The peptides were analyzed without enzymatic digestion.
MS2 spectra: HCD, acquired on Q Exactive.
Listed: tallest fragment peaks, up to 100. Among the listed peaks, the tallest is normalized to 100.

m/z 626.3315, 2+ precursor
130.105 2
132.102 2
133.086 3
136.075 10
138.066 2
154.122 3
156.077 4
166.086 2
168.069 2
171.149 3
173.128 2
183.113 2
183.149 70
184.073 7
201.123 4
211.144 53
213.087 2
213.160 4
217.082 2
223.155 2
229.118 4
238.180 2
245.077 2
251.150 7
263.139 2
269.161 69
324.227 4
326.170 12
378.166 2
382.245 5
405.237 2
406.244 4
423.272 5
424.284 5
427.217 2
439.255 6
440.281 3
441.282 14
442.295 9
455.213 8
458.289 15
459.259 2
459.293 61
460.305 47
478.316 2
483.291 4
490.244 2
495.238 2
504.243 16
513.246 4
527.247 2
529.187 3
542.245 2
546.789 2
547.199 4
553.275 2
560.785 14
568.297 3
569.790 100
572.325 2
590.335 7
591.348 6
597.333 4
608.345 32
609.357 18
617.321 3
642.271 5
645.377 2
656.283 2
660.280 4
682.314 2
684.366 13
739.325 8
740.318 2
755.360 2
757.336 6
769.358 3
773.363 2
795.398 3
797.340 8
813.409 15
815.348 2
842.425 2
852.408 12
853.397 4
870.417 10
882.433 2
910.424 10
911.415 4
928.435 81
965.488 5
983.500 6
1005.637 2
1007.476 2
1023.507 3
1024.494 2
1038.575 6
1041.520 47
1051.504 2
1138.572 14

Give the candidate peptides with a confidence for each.
LPIDESNTIHL
Probability: 99%

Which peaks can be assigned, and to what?
132.102: y1+ | 183.149: a2+ | 201.123: int ID-CO | 211.144: b2+ | 217.082: int ES | 229.118: int ID | 245.077: int DE | 251.150: y2-H2O+ | 269.161: y2+ | 324.227: b3+ | 326.170: int PID | 382.245: y3+ | 439.255: b4+ | 455.213: int PIDE | 483.291: y4+ | 542.245: int PIDES | 560.785: b10++ | 568.297: b5+ | 569.790: y10++ | 597.333: y5+ | 617.321: prec-H2O++ | 656.283: int PIDESN | 684.366: y6+ | 795.398: y7-H2O+ | 813.409: y7+ | 842.425: a8+ | 852.408: b8-H2O+ | 853.397: b8-NH3+ | 870.417: b8+ | 910.424: y8-H2O+ | 911.415: y8-NH3+ | 928.435: y8+ | 965.488: b9-H2O+ | 983.500: b9+ | 1023.507: y9-H2O+ | 1024.494: y9-NH3+ | 1041.520: y9+ | 1138.572: y10+

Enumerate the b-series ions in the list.
b2, b3, b4, b5, b8, b9 and b10.

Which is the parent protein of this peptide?
GATOR1 complex protein NPRL2 (NPRL2, Q8WTW4), residues 147 to 157.